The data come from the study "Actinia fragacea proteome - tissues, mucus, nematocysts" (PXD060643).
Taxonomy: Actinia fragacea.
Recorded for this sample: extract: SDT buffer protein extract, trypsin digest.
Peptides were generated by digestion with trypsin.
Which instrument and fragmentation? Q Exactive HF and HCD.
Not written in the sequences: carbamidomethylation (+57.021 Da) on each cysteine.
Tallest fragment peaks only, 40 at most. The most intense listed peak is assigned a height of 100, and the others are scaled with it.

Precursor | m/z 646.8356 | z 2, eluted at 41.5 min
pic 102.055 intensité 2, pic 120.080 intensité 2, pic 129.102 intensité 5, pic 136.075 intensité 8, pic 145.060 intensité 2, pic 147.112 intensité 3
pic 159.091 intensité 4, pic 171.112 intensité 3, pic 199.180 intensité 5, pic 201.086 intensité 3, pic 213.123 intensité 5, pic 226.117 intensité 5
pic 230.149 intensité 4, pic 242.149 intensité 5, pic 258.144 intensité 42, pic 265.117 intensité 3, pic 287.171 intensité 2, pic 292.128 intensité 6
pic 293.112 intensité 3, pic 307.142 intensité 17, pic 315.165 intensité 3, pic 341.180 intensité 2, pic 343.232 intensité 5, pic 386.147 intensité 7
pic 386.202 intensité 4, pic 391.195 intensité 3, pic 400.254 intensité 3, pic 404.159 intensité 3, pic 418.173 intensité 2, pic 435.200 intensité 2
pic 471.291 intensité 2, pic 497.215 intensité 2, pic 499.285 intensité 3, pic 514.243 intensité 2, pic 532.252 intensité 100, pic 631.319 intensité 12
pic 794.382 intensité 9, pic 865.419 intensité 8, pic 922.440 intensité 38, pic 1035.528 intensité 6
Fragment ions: {"y4": 532.252, "b3": 258.144, "y8": 922.440, "y2": 307.142, "y5": 631.319, "y6": 794.382, "y7": 865.419, "immonium Y": 136.075, "internal PQC": 386.147, "internal GAY": 292.128, "y9": 1035.528, "internal PQ": 226.117, "y1-H2O": 129.102, "internal IGA": 242.149, "a3": 230.149, "internal GL": 171.112, "internal GAYV": 391.195, "y1": 147.112, "b6": 499.285, "y4-H2O": 514.243, "y3-NH3": 418.173, "y3": 435.200, "a6": 471.291, "b2": 145.060}
Proposed sequence: SGLIGAYVPQCK [0.99]
Modifications: only the fixed ones
Theoretical neutral mass: 1291.6595 Da
Matched intensity: 86%
Bond coverage: 10 of 11
Order not shown by the fragments: S1-G2